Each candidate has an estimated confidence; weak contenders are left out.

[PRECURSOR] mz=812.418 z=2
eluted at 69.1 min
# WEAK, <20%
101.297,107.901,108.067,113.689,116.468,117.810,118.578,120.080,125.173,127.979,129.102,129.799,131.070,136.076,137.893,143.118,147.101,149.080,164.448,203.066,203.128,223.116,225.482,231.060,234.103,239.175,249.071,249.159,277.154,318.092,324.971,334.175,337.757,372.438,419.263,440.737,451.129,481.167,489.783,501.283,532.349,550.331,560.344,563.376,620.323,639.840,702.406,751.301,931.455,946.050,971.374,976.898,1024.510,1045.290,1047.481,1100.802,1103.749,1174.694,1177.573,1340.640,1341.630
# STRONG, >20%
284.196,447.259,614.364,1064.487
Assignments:
249.07  y(2)
451.13  y(4)
1064.49  y(9)
1177.57  y(10)
1340.64  y(11)
284.20  b(3)
447.26  b(4)
560.34  b(5)
231.06  y(2)-H2O
143.12  a(2)
419.26  a(4)
532.35  a(5)
203.07  SD internal
249.16  IY-CO internal
277.15  IY internal
318.09  SDD internal
501.28  PKQF internal
614.36  PKQFI internal
120.08  imm F
136.08  imm Y
ID: GIIYIPKQFISDDD (high)
Modifications: none
Formula: C75H114N16O24
Calculated monoisotopic mass: 1622.8192 Da
Matched intensity: 64%
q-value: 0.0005
From protein: Pregnancy zone protein (LOC506828, F1MJK3)
Protein positions: 649-662
Precursor neutral mass: 1622.821 Da

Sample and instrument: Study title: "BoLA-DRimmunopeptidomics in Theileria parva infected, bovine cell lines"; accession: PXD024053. Sample origin: Bos taurus. Enzyme field: none; sample not digested.